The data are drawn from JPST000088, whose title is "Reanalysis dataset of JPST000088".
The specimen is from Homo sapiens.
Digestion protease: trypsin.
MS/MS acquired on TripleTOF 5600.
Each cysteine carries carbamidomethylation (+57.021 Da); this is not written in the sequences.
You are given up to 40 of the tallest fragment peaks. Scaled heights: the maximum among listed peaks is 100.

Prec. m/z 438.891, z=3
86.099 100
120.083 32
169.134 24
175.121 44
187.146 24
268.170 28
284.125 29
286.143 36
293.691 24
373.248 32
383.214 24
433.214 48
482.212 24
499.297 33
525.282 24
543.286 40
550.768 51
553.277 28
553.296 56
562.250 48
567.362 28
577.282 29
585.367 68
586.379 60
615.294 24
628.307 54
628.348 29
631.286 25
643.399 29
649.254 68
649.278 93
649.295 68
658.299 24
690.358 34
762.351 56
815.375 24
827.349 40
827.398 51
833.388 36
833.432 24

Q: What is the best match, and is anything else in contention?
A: VGEPVALSEEER
Reliability: 99%
Alternatives: none

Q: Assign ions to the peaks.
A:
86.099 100 imm. L/I
120.083 32 ?
169.134 24 ?
175.121 44 y1
187.146 24 ?
268.170 28 ?
284.125 29 GEP internal
286.143 36 b3
293.691 24 ?
373.248 32 ?
383.214 24 ?
433.214 48 parent-NH3 3+
482.212 24 ?
499.297 33 ?
525.282 24 ?
543.286 40 ?
550.768 51 ?
553.277 28 ?
553.296 56 b6
562.250 48 y4
567.362 28 ?
577.282 29 ?
585.367 68 ?
586.379 60 ?
615.294 24 ?
628.307 54 ?
628.348 29 ?
631.286 25 ?
643.399 29 ?
649.254 68 ?
649.278 93 y5
649.295 68 ?
658.299 24 ?
690.358 34 ?
762.351 56 y6
815.375 24 y7-H2O
827.349 40 ?
827.398 51 ?
833.388 36 y7
833.432 24 ?

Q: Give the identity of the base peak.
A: That peak, m/z 86.099, is imm. L/I: the immonium ion of leucine or isoleucine.

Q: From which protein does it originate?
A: Splicing factor 3B subunit 2 (SF3B2, Q13435), residues 135 to 146.